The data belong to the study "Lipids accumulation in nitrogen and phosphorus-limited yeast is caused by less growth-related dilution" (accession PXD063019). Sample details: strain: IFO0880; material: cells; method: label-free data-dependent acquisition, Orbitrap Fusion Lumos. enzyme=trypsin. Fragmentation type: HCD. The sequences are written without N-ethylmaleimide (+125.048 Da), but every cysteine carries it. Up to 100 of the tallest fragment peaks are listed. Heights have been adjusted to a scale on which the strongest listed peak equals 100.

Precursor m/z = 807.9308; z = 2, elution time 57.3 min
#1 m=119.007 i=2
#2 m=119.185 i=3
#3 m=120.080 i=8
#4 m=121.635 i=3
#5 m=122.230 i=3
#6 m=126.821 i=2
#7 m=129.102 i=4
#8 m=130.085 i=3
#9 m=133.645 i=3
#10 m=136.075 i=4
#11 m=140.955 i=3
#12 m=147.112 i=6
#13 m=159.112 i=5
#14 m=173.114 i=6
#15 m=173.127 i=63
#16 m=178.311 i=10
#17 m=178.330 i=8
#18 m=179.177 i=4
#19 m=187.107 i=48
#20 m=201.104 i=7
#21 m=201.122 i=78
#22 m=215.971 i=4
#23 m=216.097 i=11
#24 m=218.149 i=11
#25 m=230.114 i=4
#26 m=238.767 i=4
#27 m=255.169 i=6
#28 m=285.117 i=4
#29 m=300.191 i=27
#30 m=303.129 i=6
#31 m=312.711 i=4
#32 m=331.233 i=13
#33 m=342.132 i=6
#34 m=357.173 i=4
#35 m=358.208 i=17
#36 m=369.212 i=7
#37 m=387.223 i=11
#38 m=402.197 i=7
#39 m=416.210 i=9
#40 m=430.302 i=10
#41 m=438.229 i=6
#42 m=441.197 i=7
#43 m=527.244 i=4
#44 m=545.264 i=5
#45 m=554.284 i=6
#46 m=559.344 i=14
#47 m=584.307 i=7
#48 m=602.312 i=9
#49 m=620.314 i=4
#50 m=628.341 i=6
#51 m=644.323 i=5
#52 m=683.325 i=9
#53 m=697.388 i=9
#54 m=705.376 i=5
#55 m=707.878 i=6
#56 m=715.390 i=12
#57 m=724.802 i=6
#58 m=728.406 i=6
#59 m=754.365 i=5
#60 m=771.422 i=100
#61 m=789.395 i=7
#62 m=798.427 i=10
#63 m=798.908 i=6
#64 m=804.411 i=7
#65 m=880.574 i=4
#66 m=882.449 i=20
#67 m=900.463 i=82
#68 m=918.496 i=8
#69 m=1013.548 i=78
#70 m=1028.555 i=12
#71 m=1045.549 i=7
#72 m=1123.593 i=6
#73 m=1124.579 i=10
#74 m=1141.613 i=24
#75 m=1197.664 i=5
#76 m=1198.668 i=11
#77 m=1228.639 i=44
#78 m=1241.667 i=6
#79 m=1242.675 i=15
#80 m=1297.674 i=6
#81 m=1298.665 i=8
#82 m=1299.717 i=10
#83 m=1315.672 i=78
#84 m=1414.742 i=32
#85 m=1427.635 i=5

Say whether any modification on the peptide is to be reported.
None to report.

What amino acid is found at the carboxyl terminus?
Lysine (K)

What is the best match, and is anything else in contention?
TVVSSQIEPDEVLAK [very strong]

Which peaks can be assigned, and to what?
129.10 → y1-H2O+
130.09 → y1-NH3+
147.11 → y1+
159.11 → internal VS-CO
173.13 → a2+
187.11 → internal VS
201.12 → b2+
216.10 → internal SQ
218.15 → y2+
285.12 → internal SSQ-H2O
300.19 → b3+
303.13 → internal SSQ
331.23 → y3+
369.21 → b4-H2O+
387.22 → b4+
402.20 → internal VSSQ
416.21 → internal SSQI
430.30 → y4+
441.20 → internal PDEV
554.28 → internal PDEVL
559.34 → y5+
584.31 → b6-H2O+
602.31 → b6+
697.39 → b7-H2O+
707.88 → y13++
715.39 → b7+
771.42 → y7+
882.45 → y8-H2O+
900.46 → y8+
1013.55 → y9+
1123.59 → y10-H2O+
1124.58 → y10-NH3+
1141.61 → y10+
1228.64 → y11+
1315.67 → y12+
1414.74 → y13+

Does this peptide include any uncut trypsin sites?
None.

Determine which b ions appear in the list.
b2, b3, b4, b6 and b7.

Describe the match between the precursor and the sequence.
Calculated m/z: 807.9329; error: -2.6 ppm.

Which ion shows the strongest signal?
m/z 771.422 is assigned as y7+, that is, the last 7 residues (PDEVLAK), charge 1+.